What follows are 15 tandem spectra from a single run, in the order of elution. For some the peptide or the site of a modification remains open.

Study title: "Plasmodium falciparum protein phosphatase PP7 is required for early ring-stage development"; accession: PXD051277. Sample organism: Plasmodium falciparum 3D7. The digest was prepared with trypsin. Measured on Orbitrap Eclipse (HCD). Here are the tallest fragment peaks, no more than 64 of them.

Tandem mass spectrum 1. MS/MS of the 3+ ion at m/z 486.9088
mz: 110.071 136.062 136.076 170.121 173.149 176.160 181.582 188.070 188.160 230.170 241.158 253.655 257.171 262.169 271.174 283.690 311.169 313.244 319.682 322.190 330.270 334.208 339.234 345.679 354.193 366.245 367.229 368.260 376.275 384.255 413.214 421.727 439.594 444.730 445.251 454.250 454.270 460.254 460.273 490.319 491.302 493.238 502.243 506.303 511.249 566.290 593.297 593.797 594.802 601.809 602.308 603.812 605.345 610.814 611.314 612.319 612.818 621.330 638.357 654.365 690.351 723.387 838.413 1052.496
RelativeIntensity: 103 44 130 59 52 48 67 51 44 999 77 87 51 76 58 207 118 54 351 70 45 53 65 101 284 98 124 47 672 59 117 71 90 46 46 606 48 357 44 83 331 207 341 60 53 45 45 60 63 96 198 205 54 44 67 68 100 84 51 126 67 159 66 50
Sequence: [+229.1629]-HRDS[+79.9663]YDK[+229.1629]
P(correct): 99%
Runners-up: none close
Mods: a TMT 6/10/11-plex tag on the N-terminus, phosphorylation on S4 and a TMT 6/10/11-plex tag on K7; Precursor error: -1.7 ppm; Intensity explained: 56%; Cleavages seen: 6 of 6; Source protein: RNA-binding protein, putative (PF3D7_1110400, Q8IIQ7); Protein's organism: Plasmodium falciparum; Neutral mass: 1457.705 Da
Assigned peaks: whole tag (230.170); y1 (376.275); parent-98^3+ (454.250); b3^2+ (319.682); y2 (491.302); b4-98^2+ (354.193); b6-98^2+ (493.238); y4-98 (723.387); imm(Y) (136.076); y3 (654.365); b1 (367.229); b3-17^2+ (311.169); imm(H) (110.071); b2-17^2+ (253.655); b3-17 (621.330); b2^2+ (262.169); y5-98 (838.413); a1 (339.234); b2-17 (506.303); b3 (638.357)

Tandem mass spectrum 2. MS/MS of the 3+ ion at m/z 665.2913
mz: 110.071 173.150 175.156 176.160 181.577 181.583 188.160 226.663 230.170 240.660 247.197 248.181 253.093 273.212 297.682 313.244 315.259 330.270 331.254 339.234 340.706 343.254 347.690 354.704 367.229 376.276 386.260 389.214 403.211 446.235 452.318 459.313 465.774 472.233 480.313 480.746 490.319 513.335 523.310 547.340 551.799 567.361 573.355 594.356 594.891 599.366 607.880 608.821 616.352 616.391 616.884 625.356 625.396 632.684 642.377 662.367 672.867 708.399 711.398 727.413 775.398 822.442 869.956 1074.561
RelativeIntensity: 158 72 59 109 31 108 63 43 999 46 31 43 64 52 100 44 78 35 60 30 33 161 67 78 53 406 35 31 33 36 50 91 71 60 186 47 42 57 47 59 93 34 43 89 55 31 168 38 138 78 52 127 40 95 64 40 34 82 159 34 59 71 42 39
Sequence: [+229.1629]-LHNNNS[+79.9663]NSS[+79.9663]NM[+15.9949]K[+229.1629]
P(correct): 50%
Runners-up: [+229.1629]-LHNNNS[+79.9663]NS[+79.9663]SNM[+15.9949]K[+229.1629] 40%; [+229.1629]-LHNNNSNS[+79.9663]S[+79.9663]NM[+15.9949]K[+229.1629] 5%
The fragments leave the site open.
Source protein: Uncharacterized protein (PF3D7_1227600, Q8I5E2); Protein's organism: Plasmodium falciparum; Neutral mass: 1992.852 Da
Assigned peaks (best match): whole tag (230.170); y1 (376.276); b2 (480.313); b1 (343.254); imm(H) (110.071); b3^2+ (297.682); y2-64 (459.313); b3 (594.356); b4 (708.399); b4^2+ (354.704); a1 (315.259); b5 (822.442); a2 (452.318); y2 (523.310); b2^2+ (240.660); y3-64 (573.355); b6-98^2+ (446.235); b5-17^2+ (403.211)

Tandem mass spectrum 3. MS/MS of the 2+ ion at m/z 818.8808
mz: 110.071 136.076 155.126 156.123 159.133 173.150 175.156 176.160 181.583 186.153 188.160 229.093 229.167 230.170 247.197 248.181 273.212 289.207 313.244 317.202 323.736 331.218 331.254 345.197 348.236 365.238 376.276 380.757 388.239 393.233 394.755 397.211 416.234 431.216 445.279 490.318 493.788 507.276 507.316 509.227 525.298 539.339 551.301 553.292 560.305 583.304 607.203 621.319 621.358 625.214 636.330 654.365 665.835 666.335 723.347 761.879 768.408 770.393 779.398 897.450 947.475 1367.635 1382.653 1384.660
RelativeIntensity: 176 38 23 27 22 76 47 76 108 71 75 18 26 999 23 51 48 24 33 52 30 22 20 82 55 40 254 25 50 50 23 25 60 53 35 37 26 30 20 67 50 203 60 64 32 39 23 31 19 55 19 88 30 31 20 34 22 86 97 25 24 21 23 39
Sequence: [+229.1629]-YNNNS[+79.9663]NNMK[+229.1629]
P(correct): 90%
Runners-up: none close
Mods: a TMT 6/10/11-plex tag on the N-terminus, phosphorylation on S5 and a TMT 6/10/11-plex tag on K9; Precursor error: -0.7 ppm; Intensity explained: 36%; Cleavages seen: 6 of 8; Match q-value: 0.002; Source protein: phosphoinositide 5-phosphatase (PF3D7_0705500, Q8IC15); Protein's organism: Plasmodium falciparum; Neutral mass: 1635.747 Da
Assigned peaks: whole tag (230.170); y1 (376.276); b1 (393.233); a1 (365.238); imm(Y) (136.076); b3 (621.319); b2 (507.276); y2 (507.316); y3 (621.358)

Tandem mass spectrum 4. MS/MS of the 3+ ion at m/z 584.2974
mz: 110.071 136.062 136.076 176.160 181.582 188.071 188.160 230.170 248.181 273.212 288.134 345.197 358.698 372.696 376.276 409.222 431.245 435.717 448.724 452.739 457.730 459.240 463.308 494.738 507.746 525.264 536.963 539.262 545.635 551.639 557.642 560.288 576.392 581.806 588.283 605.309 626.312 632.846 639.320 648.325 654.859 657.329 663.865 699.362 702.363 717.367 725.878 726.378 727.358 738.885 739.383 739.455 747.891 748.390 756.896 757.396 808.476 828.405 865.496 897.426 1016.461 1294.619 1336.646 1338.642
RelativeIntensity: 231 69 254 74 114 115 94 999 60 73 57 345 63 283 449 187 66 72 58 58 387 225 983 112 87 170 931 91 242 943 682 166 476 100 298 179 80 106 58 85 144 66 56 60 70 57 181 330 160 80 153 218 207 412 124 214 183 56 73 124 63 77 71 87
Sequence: [+229.1629]-DNERTS[+79.9663]YLSK[+229.1629]
P(correct): 95%
Runners-up: none close
Mods: a TMT 6/10/11-plex tag on the N-terminus, phosphorylation on S6 and a TMT 6/10/11-plex tag on K10; Precursor error: -0.0 ppm; Intensity explained: 53%; Cleavages seen: 8 of 9; Source protein: HECT-type E3 ubiquitin transferase (PF3D7_0704600, C0H4K6); Protein's organism: Plasmodium falciparum; Neutral mass: 1749.870 Da
Assigned peaks: whole tag (230.170); y2 (463.308); parent-98^3+ (551.639); y3 (576.392); y1 (376.276); b6-98^2+ (457.730); b1 (345.197); b4-18 (726.378); b3 (588.283); b4^2+ (372.696); imm(Y) (136.076); b2 (459.240); y4 (739.455); y5-98 (808.476); a3 (560.288); b4-17 (727.358); y9-98^2+ (654.859); b7-98^2+ (539.262); a2 (431.245); b9-98^2+ (639.320); b5-17 (828.405)

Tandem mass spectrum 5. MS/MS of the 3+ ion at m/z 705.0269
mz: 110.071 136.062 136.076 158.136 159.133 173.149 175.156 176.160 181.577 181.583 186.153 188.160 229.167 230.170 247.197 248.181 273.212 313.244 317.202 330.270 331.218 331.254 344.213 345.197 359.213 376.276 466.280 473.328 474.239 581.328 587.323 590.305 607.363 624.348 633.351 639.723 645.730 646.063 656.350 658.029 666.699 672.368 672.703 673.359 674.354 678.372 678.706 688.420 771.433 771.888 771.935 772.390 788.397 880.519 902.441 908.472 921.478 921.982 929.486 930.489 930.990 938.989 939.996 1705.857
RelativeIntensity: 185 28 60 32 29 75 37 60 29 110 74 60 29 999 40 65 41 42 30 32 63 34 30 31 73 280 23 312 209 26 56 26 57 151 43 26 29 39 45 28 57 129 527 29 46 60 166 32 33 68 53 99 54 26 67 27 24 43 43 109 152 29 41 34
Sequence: [+229.1629]-EDISNNLS[+79.9663]SRNTPK[+229.1629]
P(correct): 85%
Runners-up: [+229.1629]-EDISNNLSS[+79.9663]RNTPK[+229.1629] 10%
The fragments leave the site open.
Mods: a TMT 6/10/11-plex tag on the N-terminus, phosphorylation on S8 and a TMT 6/10/11-plex tag on K14; Precursor error: -1.4 ppm; Intensity explained: 47%; Cleavages seen: 10 of 13; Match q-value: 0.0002; Source protein: Basal complex transmembrane protein 2 (PF3D7_0704100, C0H4K4); Protein's organism: Plasmodium falciparum; Neutral mass: 2112.059 Da
Assigned peaks (best match): whole tag (230.170); y2 (473.328); y1 (376.276); b2 (474.239); parent-98^3+ (672.368); b12-98^2+ M+1 (772.390); b1 (359.213); b12-98^2+ (771.888); b6 (902.441); a1 (331.218); b3 (587.323); b5 (788.397); y12-98^2+ M+1 (771.935); b4 (674.354); b4-18 (656.350); y12-98^2+ (771.433); y4 (688.420); y6^2+ (466.280)

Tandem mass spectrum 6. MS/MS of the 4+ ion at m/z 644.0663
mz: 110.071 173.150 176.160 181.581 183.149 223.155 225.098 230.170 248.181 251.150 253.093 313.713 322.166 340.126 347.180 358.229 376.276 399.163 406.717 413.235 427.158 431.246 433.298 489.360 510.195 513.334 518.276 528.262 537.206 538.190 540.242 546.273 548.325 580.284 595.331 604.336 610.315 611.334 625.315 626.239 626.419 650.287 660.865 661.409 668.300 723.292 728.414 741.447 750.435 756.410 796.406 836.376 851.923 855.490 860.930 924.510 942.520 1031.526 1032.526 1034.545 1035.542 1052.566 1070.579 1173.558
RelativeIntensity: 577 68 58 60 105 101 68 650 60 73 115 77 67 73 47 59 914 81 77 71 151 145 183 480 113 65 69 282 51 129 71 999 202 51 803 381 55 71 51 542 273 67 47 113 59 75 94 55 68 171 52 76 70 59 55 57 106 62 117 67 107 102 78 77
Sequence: [+229.1629]-SNDPIQS[+79.9663]SDHIQSNDHIK[+229.1629]
P(correct): 55%
Runners-up: [+229.1629]-SNDPIQSS[+79.9663]DHIQSNDHIK[+229.1629] 40%
The fragments leave the site open.
Source protein: GYF domain-containing protein, putative (PF3D7_1312100, Q8IEK0); Protein's organism: Plasmodium falciparum; Neutral mass: 2572.236 Da
Assigned peaks (best match): b3 (546.273); y1 (376.276); whole tag (230.170); imm(H) (110.071); y2 (489.360); b3-18 (528.262); y3 (626.419); b5 (756.410); b2 (431.246); internal DH (253.093); y6 (942.520); y7-18 (1052.566); internal HI-28 (223.155); a5 (728.414); y7 (1070.579); y3^2+ (313.713); internal HI (251.150); internal SDH (340.126); b2-18 (413.235); a3 (518.276); internal DH-28 (225.098); y5 (855.490); y6-18 (924.510); y4 (741.447); y12-98^2+ (796.406); b4-18 (625.315); y9^2+ (660.865)

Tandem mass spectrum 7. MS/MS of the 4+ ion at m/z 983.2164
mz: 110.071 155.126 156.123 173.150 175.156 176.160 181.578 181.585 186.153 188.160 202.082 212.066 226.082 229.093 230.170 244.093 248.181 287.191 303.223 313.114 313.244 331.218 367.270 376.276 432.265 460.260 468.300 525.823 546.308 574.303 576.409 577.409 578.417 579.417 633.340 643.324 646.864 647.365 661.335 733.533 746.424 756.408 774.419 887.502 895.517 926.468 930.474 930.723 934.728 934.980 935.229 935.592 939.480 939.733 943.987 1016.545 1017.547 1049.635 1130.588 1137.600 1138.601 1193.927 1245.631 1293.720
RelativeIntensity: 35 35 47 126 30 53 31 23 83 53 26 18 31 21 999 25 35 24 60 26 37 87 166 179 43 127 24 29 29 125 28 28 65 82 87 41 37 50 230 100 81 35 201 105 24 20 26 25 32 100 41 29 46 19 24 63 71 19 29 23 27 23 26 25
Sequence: [+229.1629]-TENSLLENNS[+79.9663]NENK[+229.1629]S[+79.9663]ETDNENSDK[+229.1629]K[+229.1629]
P(correct): 45%
Runners-up: [+229.1629]-TENSLLENNS[+79.9663]NENK[+229.1629]SET[+79.9663]DNENSDK[+229.1629]K[+229.1629] 25%; [+229.1629]-TENSLLENNSNENK[+229.1629]S[+79.9663]ET[+79.9663]DNENSDK[+229.1629]K[+229.1629] 25%
The fragments leave the site open.
Source protein: Tetratricopeptide repeat protein, putative (PF3D7_1241900, Q8I510); Protein's organism: Plasmodium falciparum; Neutral mass: 3928.836 Da
Assigned peaks (best match): whole tag (230.170); b4 (661.335); b5 (774.419); y1 (376.276); y2^2+ (367.270); b2 (460.260); b3 (574.303); b6 (887.502); y2 (733.533); b1 (331.218); a4 (633.340); a5 (746.424); b7 M+1 (1017.547); b7 (1016.545); a1 (303.223); y7^2+ M+1 (647.365); a2 (432.265); b4-18 (643.324); y7^2+ (646.864); b5-18 (756.408); y4 (935.592); a3 (546.308); b8 (1130.588); y4^2+ (468.300); y5 (1049.635)

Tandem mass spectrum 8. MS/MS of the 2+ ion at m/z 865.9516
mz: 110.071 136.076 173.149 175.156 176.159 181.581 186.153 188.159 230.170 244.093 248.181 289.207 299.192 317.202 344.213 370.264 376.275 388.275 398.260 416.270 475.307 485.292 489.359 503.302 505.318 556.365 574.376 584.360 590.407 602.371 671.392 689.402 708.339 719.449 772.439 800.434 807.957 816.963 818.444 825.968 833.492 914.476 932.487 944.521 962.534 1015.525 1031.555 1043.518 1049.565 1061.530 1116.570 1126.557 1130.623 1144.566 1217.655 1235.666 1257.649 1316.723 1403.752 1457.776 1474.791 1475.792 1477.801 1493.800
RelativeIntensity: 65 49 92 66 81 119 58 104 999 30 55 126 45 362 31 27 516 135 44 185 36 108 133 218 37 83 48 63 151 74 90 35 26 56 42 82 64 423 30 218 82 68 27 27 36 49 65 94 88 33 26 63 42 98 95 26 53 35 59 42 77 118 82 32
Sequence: [+229.1629]-SVSVS[+79.9663]ENETIK[+229.1629]
P(correct): 99%
Runners-up: none close
Mods: a TMT 6/10/11-plex tag on the N-terminus, phosphorylation on S5 and a TMT 6/10/11-plex tag on K11; Precursor error: -1.1 ppm; Intensity explained: 69%; Cleavages seen: 10 of 10; Source protein: Inner membrane complex protein 1f, putative (PF3D7_1351700, A0A5K1K988); Protein's organism: Plasmodium falciparum; Neutral mass: 1729.889 Da
Assigned peaks: whole tag (230.170); y1 (376.275); parent-98^2+ (816.963); b1 (317.202); b3 (503.302); b2 (416.270); y3 (590.407); a2 (388.275); y2 (489.359); a1 (289.207); b3-18 (485.292); b9-98 (1144.566); y9-98 (1217.655); b8-98 (1043.518); b5-98 (671.392); y5 (833.492); b6-98 (800.434); b4 (602.371); b7-98 (914.476); y7-98 (1031.555); b4-18 (584.360); y4 (719.449); b10-98 (1257.649); a4 (574.376); b2-18 (398.260); y8-98 (1130.623); y6 (962.534); a3 (475.307); y10-98 (1316.723); internal EN (244.093); y6-18 (944.521)

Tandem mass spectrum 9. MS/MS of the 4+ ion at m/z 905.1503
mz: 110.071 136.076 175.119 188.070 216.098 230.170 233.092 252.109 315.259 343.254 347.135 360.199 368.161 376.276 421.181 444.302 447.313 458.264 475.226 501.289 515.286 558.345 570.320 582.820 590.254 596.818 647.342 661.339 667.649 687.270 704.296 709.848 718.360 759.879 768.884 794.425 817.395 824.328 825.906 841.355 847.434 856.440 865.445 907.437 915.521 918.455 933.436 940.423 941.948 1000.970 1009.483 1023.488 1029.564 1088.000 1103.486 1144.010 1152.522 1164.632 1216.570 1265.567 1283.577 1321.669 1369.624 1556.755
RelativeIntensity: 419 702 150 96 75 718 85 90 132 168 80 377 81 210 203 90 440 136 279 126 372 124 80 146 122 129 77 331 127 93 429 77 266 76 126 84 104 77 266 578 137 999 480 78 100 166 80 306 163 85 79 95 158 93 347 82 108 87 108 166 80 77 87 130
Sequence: [+229.1629]-RNSLTNNYENTNYS[+79.9663]YEEIYVHNDDNAR
P(correct): 98%
Runners-up: none close
Mods: a TMT 6/10/11-plex tag on the N-terminus and phosphorylation on S14; Precursor error: +0.7 ppm; Intensity explained: 63%; Cleavages seen: 17 of 26; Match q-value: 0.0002; Source protein: Peptidase, putative (PF3D7_0321500, O97289); Protein's organism: Plasmodium falciparum; Neutral mass: 3616.572 Da
Assigned peaks: whole tag (230.170); imm(Y) (136.076); y7 (841.355); y6 (704.296); imm(H) (110.071); y3 (360.199); b7^2+ (515.286); y9 (1103.486); b9^2+ (661.339); y8 (940.423); y4 (475.226); b10^2+ (718.360); b12^2+ (825.906); y7^2+ (421.181); b14-98^2+ (941.948); b7 (1029.564); y1 (175.119); b6^2+ (458.264); b8^2+ (596.818); b11^2+ (768.884); y5 (590.254); y10 (1216.570); b17-98^2+ (1152.522); b12-17^2+ (817.395); b6 (915.521); b15-98^2+ (1023.488); b16-98^2+ (1088.000); y6-17 (687.270); internal HN (252.109); b3-17 (570.320); b13^2+ (907.437); y7-17 (824.328); b9 (1321.669); b10-17^2+ (709.848); b11-18^2+ (759.879); internal TN (216.098)

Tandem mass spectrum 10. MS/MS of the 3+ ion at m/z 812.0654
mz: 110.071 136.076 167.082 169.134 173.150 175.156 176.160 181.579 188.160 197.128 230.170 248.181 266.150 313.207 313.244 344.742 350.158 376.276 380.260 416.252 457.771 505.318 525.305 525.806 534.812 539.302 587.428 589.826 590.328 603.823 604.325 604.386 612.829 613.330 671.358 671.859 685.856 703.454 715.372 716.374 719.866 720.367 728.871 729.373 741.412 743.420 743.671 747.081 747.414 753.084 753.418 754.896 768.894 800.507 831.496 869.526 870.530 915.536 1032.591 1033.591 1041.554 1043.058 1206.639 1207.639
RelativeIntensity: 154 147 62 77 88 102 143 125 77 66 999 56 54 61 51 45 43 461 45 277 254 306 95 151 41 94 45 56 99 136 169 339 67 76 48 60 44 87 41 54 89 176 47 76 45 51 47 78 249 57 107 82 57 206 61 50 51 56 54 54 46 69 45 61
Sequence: [+229.1629]-K[+229.1629]EDT[+79.9663]YEYS[+79.9663]PVVEK[+229.1629]
P(correct): 99%
Runners-up: none close
Mods: a TMT 6/10/11-plex tag on the N-terminus, a TMT 6/10/11-plex tag on K1, phosphorylation on T4, phosphorylation on S8 and a TMT 6/10/11-plex tag on K13; Precursor error: +0.7 ppm; Intensity explained: 53%; Cleavages seen: 7 of 12; Source protein: Uncharacterized protein (PF3D7_0813100, Q8IAW6); Protein's organism: Plasmodium falciparum; Neutral mass: 2433.174 Da
Assigned peaks: whole tag (230.170); y1 (376.276); y3 (604.386); y2 (505.318); b3^2+ (416.252); b4-98^2+ (457.771); y5 (800.507); b6-98^2+ M+1 (604.325); imm(Y) (136.076); b6-98^2+ (603.823); b5-98^2+ (539.302); y4 (703.454); b3 (831.496); b6-98 M+1 (1207.639); y7-98 M+1 (1033.591); y7-98 (1032.591); y6-98 M+1 (870.530); y6-98 (869.526); b6-98 (1206.639); b1 (587.428)

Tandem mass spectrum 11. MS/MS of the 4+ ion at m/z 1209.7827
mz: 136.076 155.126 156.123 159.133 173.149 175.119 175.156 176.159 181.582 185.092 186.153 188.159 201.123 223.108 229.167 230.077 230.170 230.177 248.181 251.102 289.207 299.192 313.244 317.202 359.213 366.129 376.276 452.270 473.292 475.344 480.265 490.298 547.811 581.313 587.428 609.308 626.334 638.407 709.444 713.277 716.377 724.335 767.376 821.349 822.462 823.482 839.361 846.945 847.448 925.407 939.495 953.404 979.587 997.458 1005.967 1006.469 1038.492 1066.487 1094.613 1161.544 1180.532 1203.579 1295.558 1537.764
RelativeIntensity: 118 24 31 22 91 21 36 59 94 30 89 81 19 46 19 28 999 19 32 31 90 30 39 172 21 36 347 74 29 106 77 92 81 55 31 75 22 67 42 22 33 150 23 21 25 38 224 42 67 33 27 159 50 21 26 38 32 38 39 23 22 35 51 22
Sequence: [+229.1629]-SYEDDNINDNEK[+229.1629]DSSS[+79.9663]PSYS[+79.9663]YDINQQDDRNAYVK[+229.1629]
P(correct): 15%
Runners-up: [+229.1629]-SYEDDNINDNEK[+229.1629]DSSS[+79.9663]PS[+79.9663]YSYDINQQDDRNAYVK[+229.1629] 15%; [+229.1629]-SYEDDNINDNEK[+229.1629]DSS[+79.9663]S[+79.9663]PSYSYDINQQDDRNAYVK[+229.1629] 10%; [+229.1629]-SYEDDNINDNEK[+229.1629]DS[+79.9663]SS[+79.9663]PSYSYDINQQDDRNAYVK[+229.1629] 10%
The fragments leave the site open.
Neutral mass: 4835.102 Da
Assigned peaks (best match): whole tag (230.170); y1 (376.276); b5 (839.361); b1 (317.202); b6 (953.404); b4 (724.335); imm(Y) (136.076); y2 (475.344); y6^2+ (490.298); a1 (289.207); y7^2+ (547.811); b2 (480.265); b3 (609.308); a2 (452.270); y3 (638.407); y12^2+ M+1 (847.448); a3 (581.313); b9 (1295.558); y6 (979.587); internal SY-28 (223.108); y4 (709.444); y12^2+ (846.945); y7 (1094.613); b13^2+ M+1 (1006.469); b7 (1066.487); y5 (823.482); internal DNEK[+229.1629] (716.377); a6 (925.407); a7 (1038.492); internal SY (251.102); internal PS (185.092); internal K[+229.1629]D (473.292); internal DN (230.077); b13^2+ (1005.967); b8 (1180.532); b5-18 (821.349); b13-17^2+ (997.458)

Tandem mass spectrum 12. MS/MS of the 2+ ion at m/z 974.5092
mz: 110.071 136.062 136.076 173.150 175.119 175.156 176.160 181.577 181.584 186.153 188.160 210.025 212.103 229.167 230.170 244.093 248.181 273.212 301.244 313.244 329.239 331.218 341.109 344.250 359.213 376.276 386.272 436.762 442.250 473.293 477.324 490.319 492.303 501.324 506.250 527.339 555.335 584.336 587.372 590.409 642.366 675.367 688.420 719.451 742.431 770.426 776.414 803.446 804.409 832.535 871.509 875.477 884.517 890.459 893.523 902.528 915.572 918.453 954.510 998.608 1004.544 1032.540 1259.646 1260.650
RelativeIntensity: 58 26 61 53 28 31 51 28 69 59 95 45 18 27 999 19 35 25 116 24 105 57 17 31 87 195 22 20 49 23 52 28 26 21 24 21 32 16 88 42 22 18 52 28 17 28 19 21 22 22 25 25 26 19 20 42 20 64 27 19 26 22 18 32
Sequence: [+229.1629]-EM[+15.9949]ISQTT[+79.9663]LELTK[+229.1629]
P(correct): 55%
Runners-up: [+229.1629]-EM[+15.9949]IS[+79.9663]QTTLELTK[+229.1629] 25%; [+229.1629]-EM[+15.9949]ISQT[+79.9663]TLELTK[+229.1629] 15%
The fragments leave the site open.
Source protein: Aminopeptidase N (M1AAP, O96935); Protein's organism: Plasmodium falciparum; Neutral mass: 1947.004 Da
Assigned peaks (best match): whole tag (230.170); y1 (376.276); b1 (359.213); b6-17 (918.453); a1 (331.218); y2 (477.324); b2-64 (442.250); y3 (590.409); b3-64 (555.335); b5-64 (770.426); y4 (719.451); b2 (506.250); b4-64 (642.366); y5 (832.535); y6-98 (915.572)

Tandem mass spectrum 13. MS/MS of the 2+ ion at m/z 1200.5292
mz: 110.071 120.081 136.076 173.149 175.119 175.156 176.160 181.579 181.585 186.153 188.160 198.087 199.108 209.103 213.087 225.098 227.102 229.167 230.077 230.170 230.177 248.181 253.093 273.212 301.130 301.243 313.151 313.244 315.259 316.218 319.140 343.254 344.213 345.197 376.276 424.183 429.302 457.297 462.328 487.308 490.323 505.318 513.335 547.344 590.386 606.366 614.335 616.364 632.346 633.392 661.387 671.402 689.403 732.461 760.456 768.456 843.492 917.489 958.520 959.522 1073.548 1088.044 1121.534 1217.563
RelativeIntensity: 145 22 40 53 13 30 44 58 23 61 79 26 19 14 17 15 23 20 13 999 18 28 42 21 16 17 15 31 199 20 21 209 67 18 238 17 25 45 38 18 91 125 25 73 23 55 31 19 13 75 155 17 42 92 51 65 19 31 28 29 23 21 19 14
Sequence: [+229.1629]-IFGNVM[+15.9949]DDS[+79.9663]DNNM[+15.9949]TEK[+229.1629]
P(correct): 98%
Runners-up: none close
Mods: a TMT 6/10/11-plex tag on the N-terminus, oxidation on M6, phosphorylation on S9, oxidation on M13 and a TMT 6/10/11-plex tag on K16; Precursor error: +0.4 ppm; Intensity explained: 67%; Cleavages seen: 8 of 15; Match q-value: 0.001; Source protein: WD repeat-containing protein, putative (PF3D7_1138800, Q8IHX6); Protein's organism: Plasmodium falciparum; Neutral mass: 2399.044 Da
Assigned peaks: whole tag (230.170); y1 (376.276); b1 (343.254); a1 (315.259); b4 (661.387); y2 (505.318); a5 (732.461); b2 (490.323); a4 (633.392); b3 (547.344); y3 (606.366); b5 (760.456); y4-64 (689.403); a2 (462.328); y6-64 (917.489); b7-64 M+1 (959.522); b7-64 (958.520); b8-64 (1073.548); imm(F) (120.081); internal FGN (319.140); b6-64 (843.492); y2-18 (487.308)

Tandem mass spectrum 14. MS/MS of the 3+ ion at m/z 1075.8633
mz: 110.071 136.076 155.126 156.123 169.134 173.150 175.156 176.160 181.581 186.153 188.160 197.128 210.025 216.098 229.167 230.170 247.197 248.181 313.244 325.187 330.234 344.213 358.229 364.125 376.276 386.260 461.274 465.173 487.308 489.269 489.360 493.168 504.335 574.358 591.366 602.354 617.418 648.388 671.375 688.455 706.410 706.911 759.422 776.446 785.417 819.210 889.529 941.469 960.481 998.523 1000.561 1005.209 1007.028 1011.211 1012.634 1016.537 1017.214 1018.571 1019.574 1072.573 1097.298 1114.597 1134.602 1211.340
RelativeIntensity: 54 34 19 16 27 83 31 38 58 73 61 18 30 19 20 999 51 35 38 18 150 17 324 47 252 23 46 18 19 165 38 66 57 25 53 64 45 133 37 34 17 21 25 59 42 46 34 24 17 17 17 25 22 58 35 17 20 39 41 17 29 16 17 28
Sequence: [+229.1629]-QMLS[+79.9663]NS[+79.9663]SLK[+229.1629]LNEEDELQGSQK[+229.1629]
P(correct): 45%
Runners-up: [+229.1629]-QMLS[+79.9663]NSS[+79.9663]LK[+229.1629]LNEEDELQGSQK[+229.1629] 45%; [+229.1629]-QMLSNS[+79.9663]S[+79.9663]LK[+229.1629]LNEEDELQGSQK[+229.1629] 10%
The fragments leave the site open.
Source protein: Eukaryotic translation initiation factor 5B (PF3D7_0607000, C6KSR8); Protein's organism: Plasmodium falciparum; Neutral mass: 3224.568 Da
Assigned peaks (best match): whole tag (230.170); b1 (358.229); y1 (376.276); b2 (489.269); a1 (330.234); y4 (648.388); b3 (602.354); y5 (776.446); y2 (504.335); y3 (591.366); a2 (461.274); b5-98 (785.417); y7 M+1 (1019.574); y7 (1018.571); b4-98 (671.375); y6 (889.529); a3 (574.358); y5-17 (759.422); y2-17 (487.308); y7-18 (1000.561)

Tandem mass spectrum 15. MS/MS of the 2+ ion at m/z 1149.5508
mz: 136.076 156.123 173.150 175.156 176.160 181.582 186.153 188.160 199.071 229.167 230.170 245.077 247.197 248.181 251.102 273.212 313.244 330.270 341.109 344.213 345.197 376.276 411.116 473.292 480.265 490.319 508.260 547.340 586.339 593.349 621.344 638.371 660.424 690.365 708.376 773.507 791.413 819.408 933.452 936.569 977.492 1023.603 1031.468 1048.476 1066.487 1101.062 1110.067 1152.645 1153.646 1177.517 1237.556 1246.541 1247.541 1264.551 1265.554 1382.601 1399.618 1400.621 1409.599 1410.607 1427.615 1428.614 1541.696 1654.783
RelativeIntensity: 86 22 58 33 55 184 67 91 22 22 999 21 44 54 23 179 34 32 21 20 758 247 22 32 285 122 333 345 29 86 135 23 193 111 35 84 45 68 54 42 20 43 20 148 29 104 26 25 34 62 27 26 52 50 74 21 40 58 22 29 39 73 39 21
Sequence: [+229.1629]-DYLS[+79.9663]ENDESYLLGNK[+229.1629]
P(correct): 99%
Runners-up: none close
Mods: a TMT 6/10/11-plex tag on the N-terminus, phosphorylation on S4 and a TMT 6/10/11-plex tag on K15; Precursor error: +0.0 ppm; Intensity explained: 73%; Cleavages seen: 11 of 14; Source protein: Uncharacterized protein (PF3D7_1352400, A0A5K1K907); Protein's organism: Plasmodium falciparum; Neutral mass: 2297.087 Da
Assigned peaks: whole tag (230.170); b1 (345.197); y3 (547.340); b2 (508.260); a2 (480.265); y1 (376.276); y4 (660.424); b7-98 (1048.476); b3 (621.344); y2 (490.319); b4-98 (690.365); a3 (593.349); imm(Y) (136.076); y5 (773.507); b9-98 M+1 (1265.554); b5-98 (819.408); b8-98 (1177.517); b6-98 (933.452); b9-98 (1264.551); y7 (1023.603); y6 (936.569); b10-98 (1427.615); y8 M+1 (1153.646); y2-17 (473.292); y8 (1152.645); internal SY (251.102); internal DE (245.077)